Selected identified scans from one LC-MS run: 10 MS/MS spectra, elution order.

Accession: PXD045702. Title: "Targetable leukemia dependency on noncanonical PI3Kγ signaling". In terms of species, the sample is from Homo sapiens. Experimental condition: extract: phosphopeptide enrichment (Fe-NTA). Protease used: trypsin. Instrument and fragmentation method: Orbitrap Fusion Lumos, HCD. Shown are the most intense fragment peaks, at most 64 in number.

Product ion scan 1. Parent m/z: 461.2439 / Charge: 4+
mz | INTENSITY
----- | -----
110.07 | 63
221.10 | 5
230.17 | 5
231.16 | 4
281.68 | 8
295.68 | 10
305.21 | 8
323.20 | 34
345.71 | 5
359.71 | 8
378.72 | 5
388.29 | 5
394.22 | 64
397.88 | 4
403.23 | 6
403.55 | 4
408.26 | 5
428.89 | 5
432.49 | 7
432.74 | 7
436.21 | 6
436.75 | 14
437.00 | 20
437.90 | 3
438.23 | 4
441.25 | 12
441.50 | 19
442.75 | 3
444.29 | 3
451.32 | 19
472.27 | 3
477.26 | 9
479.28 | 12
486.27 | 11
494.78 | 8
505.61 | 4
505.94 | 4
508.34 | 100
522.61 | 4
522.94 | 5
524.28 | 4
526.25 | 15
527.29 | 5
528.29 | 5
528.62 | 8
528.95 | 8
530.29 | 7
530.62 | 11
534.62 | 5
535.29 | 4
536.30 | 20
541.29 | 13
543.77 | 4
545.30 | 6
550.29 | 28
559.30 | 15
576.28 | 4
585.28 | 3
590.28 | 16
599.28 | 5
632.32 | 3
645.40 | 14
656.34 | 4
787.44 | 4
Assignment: (tmtpro)-REQS(ph)PSQHGK(tmtpro)
Estimated confidence: confident
Peaks accounted for:
mz,ion
451.32,y1
508.34,y2
645.40,y3
323.20,y3++
479.28,y6++
231.16,b1++
295.68,b2++
359.71,b3++
599.28,b7++
378.72,y4-NH3++
787.44,b4-H3PO4
394.22,b4-H3PO4++
442.75,b5-H3PO4++
486.27,b6-H3PO4++
526.25,b6-H2O++
550.29,b7-H3PO4++
590.28,b7-H2O++
436.75,precursor-H3PO4++++
110.07,Imm-H
305.21,whole tag
437.00,precursor-H3PO4++++ 13C

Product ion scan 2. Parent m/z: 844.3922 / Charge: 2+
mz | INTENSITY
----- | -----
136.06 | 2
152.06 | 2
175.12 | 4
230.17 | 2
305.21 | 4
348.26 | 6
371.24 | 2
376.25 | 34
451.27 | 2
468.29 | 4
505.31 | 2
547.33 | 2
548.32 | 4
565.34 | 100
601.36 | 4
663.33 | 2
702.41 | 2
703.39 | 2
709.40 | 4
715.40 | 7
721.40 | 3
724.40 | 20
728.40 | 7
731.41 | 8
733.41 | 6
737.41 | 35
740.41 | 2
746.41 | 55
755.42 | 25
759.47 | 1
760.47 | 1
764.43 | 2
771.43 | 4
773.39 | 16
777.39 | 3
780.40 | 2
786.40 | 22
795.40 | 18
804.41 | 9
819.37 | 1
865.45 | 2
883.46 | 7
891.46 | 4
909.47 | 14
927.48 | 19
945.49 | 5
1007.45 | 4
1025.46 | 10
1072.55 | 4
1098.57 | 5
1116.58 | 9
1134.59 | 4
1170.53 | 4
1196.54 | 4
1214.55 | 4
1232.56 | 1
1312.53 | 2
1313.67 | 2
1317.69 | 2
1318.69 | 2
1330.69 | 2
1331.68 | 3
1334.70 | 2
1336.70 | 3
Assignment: (tmtpro)-APQTS(ph)SS(ph)PPPVR
Estimated confidence: probable
Other contenders: (tmtpro)-APQTS(ph)S(ph)SPPPVR (unlikely)
Peaks accounted for (first sequence):
mz,ion
175.12,y1
371.24,y3
468.29,y4
565.34,y5
819.37,y7
1312.53,y11
376.25,b1
601.36,b3
702.41,b4
451.27,y4-NH3
548.32,y5-NH3
721.40,y7-H3PO4
1214.55,y11-H3PO4
771.43,b5-H3PO4
1025.46,b7-H3PO4
348.26,a1
795.40,precursor-H3PO4++
305.21,whole tag

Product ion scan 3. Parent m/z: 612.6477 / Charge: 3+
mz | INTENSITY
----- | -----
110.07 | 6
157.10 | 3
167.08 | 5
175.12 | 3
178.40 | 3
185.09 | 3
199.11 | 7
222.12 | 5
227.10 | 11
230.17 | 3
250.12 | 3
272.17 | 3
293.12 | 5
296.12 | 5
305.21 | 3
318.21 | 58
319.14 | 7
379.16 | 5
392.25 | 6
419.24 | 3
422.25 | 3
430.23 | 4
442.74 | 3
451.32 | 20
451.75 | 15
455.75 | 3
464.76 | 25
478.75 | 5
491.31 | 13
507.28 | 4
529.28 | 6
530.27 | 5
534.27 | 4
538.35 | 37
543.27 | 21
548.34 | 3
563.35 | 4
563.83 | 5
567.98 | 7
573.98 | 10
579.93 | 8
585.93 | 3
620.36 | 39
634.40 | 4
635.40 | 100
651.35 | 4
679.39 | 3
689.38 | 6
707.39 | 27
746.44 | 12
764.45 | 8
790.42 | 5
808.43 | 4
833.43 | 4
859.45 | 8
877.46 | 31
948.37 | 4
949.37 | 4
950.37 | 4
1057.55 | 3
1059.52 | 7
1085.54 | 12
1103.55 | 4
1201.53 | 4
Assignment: (tmtpro)-SVESTS(ph)PEPSK(tmtpro)
Estimated confidence: confident
Peaks accounted for:
mz,ion
451.32,y1
538.35,y2
635.40,y3
318.21,y3++
764.45,y4
392.25,b1
491.31,b2
620.36,b3
707.39,b4
808.43,b5
1201.53,b8
746.44,y4-H2O
422.25,y5-H2O++
689.38,b4-H2O
790.42,b5-H2O
877.46,b6-H3PO4
1103.55,b8-H3PO4
679.39,a4
157.10,int(PS-CO)
167.08,int(PS-H2O)
185.09,int(PS)
199.11,int(PE-CO)
227.10,int(PE)
305.21,whole tag

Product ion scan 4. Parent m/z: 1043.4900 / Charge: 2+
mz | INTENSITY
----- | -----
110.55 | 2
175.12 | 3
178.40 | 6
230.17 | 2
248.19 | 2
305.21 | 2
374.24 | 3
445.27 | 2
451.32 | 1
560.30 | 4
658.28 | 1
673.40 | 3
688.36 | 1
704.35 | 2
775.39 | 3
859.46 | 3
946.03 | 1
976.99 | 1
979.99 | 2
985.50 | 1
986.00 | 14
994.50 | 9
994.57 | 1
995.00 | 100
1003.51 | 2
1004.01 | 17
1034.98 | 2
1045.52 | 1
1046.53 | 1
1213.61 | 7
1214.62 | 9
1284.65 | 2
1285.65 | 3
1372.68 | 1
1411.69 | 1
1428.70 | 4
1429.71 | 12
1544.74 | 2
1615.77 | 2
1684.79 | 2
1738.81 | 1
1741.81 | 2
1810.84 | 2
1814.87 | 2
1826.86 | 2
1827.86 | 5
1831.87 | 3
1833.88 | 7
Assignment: (tmtpro)-S(ph)ADGSAPAGEGEGVTLQR
Estimated confidence: probable
Peaks accounted for:
mz,ion
175.12,y1
673.40,y6
859.46,y8
1045.52,y10
1213.61,y12
1284.65,y13
1428.70,y15
658.28,b3
445.27,b2-H3PO4
560.30,b3-H3PO4
704.35,b5-H3PO4
775.39,b6-H3PO4
994.50,precursor-H3PO4++
1034.98,precursor-NH3++
305.21,whole tag
1046.53,y10 13C
1214.62,y12 13C

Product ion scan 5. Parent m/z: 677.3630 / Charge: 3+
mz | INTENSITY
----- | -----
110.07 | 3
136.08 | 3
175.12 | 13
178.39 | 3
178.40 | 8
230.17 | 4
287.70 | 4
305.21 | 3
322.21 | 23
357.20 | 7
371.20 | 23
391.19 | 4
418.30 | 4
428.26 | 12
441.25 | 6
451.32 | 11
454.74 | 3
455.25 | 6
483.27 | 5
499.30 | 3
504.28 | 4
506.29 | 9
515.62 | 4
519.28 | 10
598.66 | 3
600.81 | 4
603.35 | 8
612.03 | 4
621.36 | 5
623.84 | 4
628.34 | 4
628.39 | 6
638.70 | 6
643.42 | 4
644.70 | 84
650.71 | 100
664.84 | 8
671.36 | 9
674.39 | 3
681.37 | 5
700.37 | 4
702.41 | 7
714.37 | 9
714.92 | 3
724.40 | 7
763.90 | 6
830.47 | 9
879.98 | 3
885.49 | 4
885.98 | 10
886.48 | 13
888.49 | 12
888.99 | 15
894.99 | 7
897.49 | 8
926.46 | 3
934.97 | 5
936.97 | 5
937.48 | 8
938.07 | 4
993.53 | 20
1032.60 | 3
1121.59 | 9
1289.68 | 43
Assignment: (tmtpro)-LRS(ph)PAQYQVVLSER
Estimated confidence: confident
Peaks accounted for:
mz,ion
175.12,y1
391.19,y3
504.28,y4
603.35,y5
702.41,y6
830.47,y7
993.53,y8
1121.59,y9
1289.68,y11
418.30,b1
287.70,b2++
371.20,b3++
455.25,b5++
519.28,b6++
600.81,b7++
664.84,b8++
714.37,b9++
763.90,b10++
643.42,b3-H3PO4
322.21,b3-H3PO4++
714.92,b10-H3PO4++
644.70,precursor-H3PO4+++
671.36,precursor-H2O+++
136.08,Imm-Y
305.21,whole tag

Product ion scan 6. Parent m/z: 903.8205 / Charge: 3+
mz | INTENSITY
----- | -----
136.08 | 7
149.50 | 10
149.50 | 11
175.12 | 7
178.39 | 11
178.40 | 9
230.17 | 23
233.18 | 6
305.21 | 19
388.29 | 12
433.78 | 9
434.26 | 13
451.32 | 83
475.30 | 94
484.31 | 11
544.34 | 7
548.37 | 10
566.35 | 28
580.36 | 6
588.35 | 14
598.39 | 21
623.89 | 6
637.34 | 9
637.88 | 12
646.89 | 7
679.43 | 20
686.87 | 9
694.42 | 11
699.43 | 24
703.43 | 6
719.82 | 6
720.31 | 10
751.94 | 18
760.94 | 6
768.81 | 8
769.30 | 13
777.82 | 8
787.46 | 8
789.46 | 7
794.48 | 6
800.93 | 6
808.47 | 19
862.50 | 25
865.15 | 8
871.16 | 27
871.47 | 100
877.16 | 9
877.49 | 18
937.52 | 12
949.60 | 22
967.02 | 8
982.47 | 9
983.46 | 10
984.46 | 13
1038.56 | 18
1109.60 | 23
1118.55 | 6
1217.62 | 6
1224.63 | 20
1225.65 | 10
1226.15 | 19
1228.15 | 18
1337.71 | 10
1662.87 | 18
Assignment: (tmtpro)-EK(tmtpro)T(ph)PEVIDATEEIDK(tmtpro)
Estimated confidence: confident
Peaks accounted for:
mz,ion
451.32,y1
566.35,y2
679.43,y3
808.47,y4
937.52,y5
1038.56,y6
1109.60,y7
1224.63,y8
1337.71,y9
1662.87,y12
434.26,b1
433.78,b2++
637.34,b5++
686.87,b6++
800.93,b8++
949.60,b3-H3PO4
475.30,b3-H3PO4++
588.35,b5-H3PO4++
637.88,b6-H3PO4++
694.42,b7-H3PO4++
751.94,b8-H3PO4++
787.46,b9-H3PO4++
967.02,b12-H3PO4++
871.16,precursor-H3PO4+++
305.21,whole tag

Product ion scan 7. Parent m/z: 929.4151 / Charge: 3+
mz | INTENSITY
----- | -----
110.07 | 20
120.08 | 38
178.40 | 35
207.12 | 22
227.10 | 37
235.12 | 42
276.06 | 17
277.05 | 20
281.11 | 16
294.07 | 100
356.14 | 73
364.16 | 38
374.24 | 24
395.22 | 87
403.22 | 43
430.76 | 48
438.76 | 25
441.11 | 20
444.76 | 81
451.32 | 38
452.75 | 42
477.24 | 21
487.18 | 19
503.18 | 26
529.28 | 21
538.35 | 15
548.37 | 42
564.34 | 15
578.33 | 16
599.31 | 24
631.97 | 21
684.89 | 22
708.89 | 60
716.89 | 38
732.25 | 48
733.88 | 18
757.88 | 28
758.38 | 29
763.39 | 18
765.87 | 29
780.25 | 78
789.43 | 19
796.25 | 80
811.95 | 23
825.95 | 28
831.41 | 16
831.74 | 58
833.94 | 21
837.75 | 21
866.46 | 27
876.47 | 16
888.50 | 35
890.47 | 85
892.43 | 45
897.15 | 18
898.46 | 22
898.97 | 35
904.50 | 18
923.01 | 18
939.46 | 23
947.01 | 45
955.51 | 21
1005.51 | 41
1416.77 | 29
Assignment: (tmtpro)-RQMS(ph)VPGIFNPHEIPEEM(ox)C(cam)D
Estimated confidence: probable
Peaks accounted for:
mz,ion
294.07,y2
441.11,y3
796.25,y6
757.88,b10++
939.46,b13++
276.06,y2-H2O
732.25,y6-CH4SO
789.43,b4-H3PO4
395.22,b4-H3PO4++
888.50,b5-H3PO4
444.76,b5-H3PO4++
578.33,b8-H3PO4++
1416.77,b10-H3PO4
708.89,b10-H3PO4++
825.95,b12-H3PO4++
890.47,b13-H3PO4++
947.01,b14-H3PO4++
356.14,int(PEE)
364.16,int(PHE)
477.24,int(PHEI)
503.18,int(PEEM(ox))
529.28,int(PGIFN)
110.07,Imm-H
120.08,Imm-F
758.38,b10++ 13C

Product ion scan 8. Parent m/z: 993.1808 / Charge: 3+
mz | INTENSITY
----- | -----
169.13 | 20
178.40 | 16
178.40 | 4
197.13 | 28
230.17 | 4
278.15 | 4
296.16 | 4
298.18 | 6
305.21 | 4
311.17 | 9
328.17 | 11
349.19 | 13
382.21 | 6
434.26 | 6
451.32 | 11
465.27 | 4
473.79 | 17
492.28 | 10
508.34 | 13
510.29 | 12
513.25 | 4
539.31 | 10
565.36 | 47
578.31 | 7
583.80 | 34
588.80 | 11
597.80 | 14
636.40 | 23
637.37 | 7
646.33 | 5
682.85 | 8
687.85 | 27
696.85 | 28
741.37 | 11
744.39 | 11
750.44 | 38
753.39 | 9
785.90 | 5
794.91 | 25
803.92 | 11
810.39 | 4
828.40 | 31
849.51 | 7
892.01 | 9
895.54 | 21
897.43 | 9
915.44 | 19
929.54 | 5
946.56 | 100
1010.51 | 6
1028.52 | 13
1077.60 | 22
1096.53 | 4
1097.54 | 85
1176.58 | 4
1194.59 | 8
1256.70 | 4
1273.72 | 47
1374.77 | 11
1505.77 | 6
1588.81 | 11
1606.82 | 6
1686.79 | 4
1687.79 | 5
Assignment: (tmtpro)-EGSYSSLS(ph)PPTLTPVMPVNAGGK(tmtpro)
Estimated confidence: confident
Peaks accounted for:
mz,ion
451.32,y1
508.34,y2
565.36,y3
636.40,y4
750.44,y5
849.51,y6
946.56,y7
473.79,y7++
1077.60,y8
539.31,y8++
1273.72,y10
637.37,y10++
1374.77,y11
892.01,y15++
434.26,b1
578.31,b3
741.37,b4
828.40,b5
915.44,b6
1028.52,b7
929.54,y7-NH3
465.27,y7-NH3++
1256.70,y10-NH3
810.39,b5-H2O
897.43,b6-H2O
1010.51,b7-H2O
1097.54,b8-H3PO4
1194.59,b9-H3PO4
1505.77,b12-H3PO4
1606.82,b13-H3PO4
1686.79,b13-H2O
169.13,int(PV-CO)
197.13,int(PV)
278.15,int(PPT-H2O)
296.16,int(PPT)
298.18,int(TPV)
311.17,int(PVN)
328.17,int(PVM)
382.21,int(PVNA)
510.29,int(PPTLT)
305.21,whole tag
1687.79,b13-H2O 13C

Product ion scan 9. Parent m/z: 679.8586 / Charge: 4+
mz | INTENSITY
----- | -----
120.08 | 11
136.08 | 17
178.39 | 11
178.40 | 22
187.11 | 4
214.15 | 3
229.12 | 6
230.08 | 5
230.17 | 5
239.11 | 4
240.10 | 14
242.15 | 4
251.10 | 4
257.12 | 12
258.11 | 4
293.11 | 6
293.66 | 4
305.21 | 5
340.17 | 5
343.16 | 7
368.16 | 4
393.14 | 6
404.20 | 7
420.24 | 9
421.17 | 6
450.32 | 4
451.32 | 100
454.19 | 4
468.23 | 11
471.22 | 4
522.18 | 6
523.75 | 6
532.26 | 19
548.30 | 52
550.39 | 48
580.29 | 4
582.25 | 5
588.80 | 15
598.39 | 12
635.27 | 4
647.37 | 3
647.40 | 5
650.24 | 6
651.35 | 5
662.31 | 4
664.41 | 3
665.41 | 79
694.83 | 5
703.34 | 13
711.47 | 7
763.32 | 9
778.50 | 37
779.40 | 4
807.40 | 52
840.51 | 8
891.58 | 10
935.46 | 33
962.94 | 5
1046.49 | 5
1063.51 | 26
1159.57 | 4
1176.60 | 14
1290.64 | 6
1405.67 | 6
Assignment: (tmtpro)-DQMQQQLNDYEQLLDVK(tmtpro)
Estimated confidence: confident
Peaks accounted for:
mz,ion
451.32,y1
550.39,y2
665.41,y3
778.50,y4
891.58,y5
420.24,b1
548.30,b2
807.40,b4
935.46,b5
1063.51,b6
1176.60,b7
1290.64,b8
1405.67,b9
647.40,y3-H2O
647.37,y8-H2O++
662.31,b3-NH3
1046.49,b6-NH3
1159.57,b7-NH3
651.35,a3
779.40,a4
214.15,int(QL-CO)
229.12,int(LD)
230.08,int(ND)
240.10,int(EQ-H2O)
242.15,int(QL)
257.12,int(QQ)
258.11,int(EQ)
293.11,int(YE)
343.16,int(LND)
393.14,int(NDY)
421.17,int(YEQ)
471.22,int(QLND)
522.18,int(NDYE)
136.08,Imm-Y
305.21,whole tag

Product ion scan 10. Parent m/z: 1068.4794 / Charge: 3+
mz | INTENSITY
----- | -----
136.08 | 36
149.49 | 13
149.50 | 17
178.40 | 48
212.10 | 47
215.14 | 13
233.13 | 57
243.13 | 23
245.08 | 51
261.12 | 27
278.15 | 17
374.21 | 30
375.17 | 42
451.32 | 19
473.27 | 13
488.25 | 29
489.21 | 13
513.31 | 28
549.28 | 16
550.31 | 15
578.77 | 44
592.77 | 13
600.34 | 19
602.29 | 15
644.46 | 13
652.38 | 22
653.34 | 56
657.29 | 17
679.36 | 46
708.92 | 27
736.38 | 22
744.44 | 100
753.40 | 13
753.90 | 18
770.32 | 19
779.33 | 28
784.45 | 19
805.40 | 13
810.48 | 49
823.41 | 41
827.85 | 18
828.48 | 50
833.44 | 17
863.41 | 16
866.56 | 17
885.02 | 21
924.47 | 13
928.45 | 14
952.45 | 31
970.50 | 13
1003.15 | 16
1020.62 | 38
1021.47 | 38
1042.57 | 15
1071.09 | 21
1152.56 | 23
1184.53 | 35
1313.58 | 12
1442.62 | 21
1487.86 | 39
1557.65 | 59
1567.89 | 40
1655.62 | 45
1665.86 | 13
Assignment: (tmtpro)-GSTEGSES(ph)YEEDPYLVVNPNYLLED
Estimated confidence: probable
Peaks accounted for:
mz,ion
863.41,y7
550.31,b3
679.36,b4
736.38,b5
823.41,b6
952.45,b7
1655.62,b12
245.08,y2-H2O
805.40,b6-H2O
1021.47,b8-H3PO4
1184.53,b9-H3PO4
1313.58,b10-H3PO4
1442.62,b11-H3PO4
1557.65,b12-H3PO4
374.21,int(PYL)
375.17,int(PNY)
473.27,int(PYLV)
488.25,int(PNYL)
489.21,int(NPNY)
136.08,Imm-Y